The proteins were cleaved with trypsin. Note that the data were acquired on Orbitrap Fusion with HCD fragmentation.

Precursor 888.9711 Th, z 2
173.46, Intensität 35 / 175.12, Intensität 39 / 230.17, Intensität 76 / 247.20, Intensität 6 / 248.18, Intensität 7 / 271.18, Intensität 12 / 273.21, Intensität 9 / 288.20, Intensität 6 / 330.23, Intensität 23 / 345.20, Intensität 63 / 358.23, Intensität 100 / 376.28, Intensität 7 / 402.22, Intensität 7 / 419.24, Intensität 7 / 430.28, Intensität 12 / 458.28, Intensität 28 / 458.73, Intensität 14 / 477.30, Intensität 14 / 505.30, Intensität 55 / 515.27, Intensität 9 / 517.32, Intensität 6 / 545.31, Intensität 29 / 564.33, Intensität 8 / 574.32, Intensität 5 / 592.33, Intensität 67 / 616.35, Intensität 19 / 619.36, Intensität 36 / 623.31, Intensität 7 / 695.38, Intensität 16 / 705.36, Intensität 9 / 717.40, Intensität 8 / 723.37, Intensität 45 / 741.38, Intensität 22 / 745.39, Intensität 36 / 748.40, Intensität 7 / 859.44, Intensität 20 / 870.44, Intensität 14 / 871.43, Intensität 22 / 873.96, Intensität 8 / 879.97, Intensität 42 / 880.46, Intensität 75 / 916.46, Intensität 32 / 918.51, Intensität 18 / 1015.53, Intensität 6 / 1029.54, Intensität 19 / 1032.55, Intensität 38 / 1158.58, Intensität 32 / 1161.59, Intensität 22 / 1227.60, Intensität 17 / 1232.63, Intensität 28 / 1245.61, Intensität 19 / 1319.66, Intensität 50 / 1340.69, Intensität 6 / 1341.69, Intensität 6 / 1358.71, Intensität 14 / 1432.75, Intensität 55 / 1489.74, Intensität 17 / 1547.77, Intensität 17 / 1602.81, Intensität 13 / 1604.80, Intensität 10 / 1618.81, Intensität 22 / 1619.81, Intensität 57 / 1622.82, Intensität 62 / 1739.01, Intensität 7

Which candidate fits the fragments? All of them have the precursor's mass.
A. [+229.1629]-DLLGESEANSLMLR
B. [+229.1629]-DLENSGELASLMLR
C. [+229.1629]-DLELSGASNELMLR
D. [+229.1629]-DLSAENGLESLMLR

Option D. Count the b and y ions that match: 13 for A, 13 for B, 11 for C and 24 for D.

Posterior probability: 99%
Fragment assignments: 175.12 y1+; 288.20 y2+; 419.24 y3+; 619.36 y5+; 748.40 y6+; 918.51 y8+; 1032.55 y9+; 1161.59 y10+; 1232.63 y11+; 1319.66 y12+; 1432.75 y13+; 345.20 b1+; 458.28 b2+; 545.31 b3+; 616.35 b4+; 745.39 b5+; 859.44 b6+; 916.46 b7+; 1029.54 b8+; 1158.58 b9+; 1245.61 b10+; 1358.71 b11+; 1489.74 b12+; 1602.81 b13+; 271.18 y2-NH3+; 402.22 y3-NH3+; 1015.53 y9-NH3+; 1227.60 b10-H2O+; 1340.69 b11-H2O+; 430.28 a2+; 517.32 a3+; 717.40 a5+; 879.97 prec-H2O++; 880.46 prec-NH3++; 230.17 whole tag; 1341.69 b11-H2O+ isotope